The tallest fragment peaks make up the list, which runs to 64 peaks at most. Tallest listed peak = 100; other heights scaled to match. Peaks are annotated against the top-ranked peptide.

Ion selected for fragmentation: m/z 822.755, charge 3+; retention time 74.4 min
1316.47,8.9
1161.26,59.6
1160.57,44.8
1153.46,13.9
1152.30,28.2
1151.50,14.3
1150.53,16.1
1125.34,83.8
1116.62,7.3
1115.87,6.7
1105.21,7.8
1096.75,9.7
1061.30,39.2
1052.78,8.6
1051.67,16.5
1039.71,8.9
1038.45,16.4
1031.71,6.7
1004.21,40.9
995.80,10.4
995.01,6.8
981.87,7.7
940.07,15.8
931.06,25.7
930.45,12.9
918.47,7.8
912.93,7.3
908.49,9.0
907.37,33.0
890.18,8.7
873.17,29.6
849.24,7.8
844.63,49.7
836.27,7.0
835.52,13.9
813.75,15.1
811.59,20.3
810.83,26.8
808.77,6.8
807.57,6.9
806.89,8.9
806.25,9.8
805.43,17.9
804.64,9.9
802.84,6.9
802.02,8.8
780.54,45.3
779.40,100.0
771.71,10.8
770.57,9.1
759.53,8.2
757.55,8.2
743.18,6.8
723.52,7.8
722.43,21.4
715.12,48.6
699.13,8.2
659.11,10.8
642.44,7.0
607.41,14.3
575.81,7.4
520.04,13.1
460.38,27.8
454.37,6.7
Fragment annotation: 460.38 -> y4 | 607.41 -> y5 +F | 722.43 -> y6 +D | 779.40 -> y7 +G | 907.37 -> y8 +Q | 1038.45 -> y9 +M | 520.04 -> y9 2+ | 1316.47 -> y11 +YD | 659.11 -> y11 2+ | 849.24 -> y15 2+ | 912.93 -> y16 2+ +K | 1105.21 -> y20 2+ | 642.44 -> b6 | 770.57 -> b7 +K | 1051.67 -> b10 +PAI | 575.81 -> b11 2+ +V | 715.12 -> b13 2+ +YD | 844.63 -> b15 2+ +MQ | 873.17 -> b16 2+ +G | 930.45 -> b17 2+ +D | 1004.21 -> b18 2+ +F | 1061.30 -> b19 2+ +N | 1125.34 -> b20 2+ +Q | 1160.57 -> b21 2+ +A | 835.52 -> b15-H2O 2+ | 995.01 -> b18-H2O 2+ | 723.52 -> y6 isotope | 908.49 -> y8 isotope | 1052.78 -> b10 isotope
Assignment: AWTLGLKPAIVYDMQGDFNQAK, 75% or AWTLGIKPAIVYDMQGDFNQAK, 25%
Measured neutral mass: 2465.243 Da

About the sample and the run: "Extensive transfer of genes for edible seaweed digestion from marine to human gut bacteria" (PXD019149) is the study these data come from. The sample comes from Bacteroides thetaiotaomicron. Sample conditions: strain: 3731. Proteolysis was carried out with trypsin. The mass spectrometer used was LTQ Orbitrap Classic, with CID as the fragmentation method. Expect fragment mass errors of up to 0.5 m/z.